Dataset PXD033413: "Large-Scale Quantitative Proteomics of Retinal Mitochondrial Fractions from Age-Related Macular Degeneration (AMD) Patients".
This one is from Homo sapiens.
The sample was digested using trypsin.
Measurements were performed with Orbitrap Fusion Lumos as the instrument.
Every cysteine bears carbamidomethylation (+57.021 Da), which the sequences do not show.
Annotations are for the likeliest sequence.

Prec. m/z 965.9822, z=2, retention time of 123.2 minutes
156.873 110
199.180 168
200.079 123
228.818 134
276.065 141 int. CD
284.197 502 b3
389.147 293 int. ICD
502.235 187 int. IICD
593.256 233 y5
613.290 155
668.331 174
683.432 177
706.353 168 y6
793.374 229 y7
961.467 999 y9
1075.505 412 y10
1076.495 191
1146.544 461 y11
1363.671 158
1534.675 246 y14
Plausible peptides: {"GIIICDIANPASLDEMAK": 0.90}
PTMs: only the fixed ones
Molecular formula: C82H139N21O28S2
Monoisotopic mass: 1929.9540 Da
Matched intensity: 74%
Species: Homo sapiens
Termini: one end was not made by the enzyme
Stretches of unproven order: G1-I3, C5-I7, P10-A11, D14-K18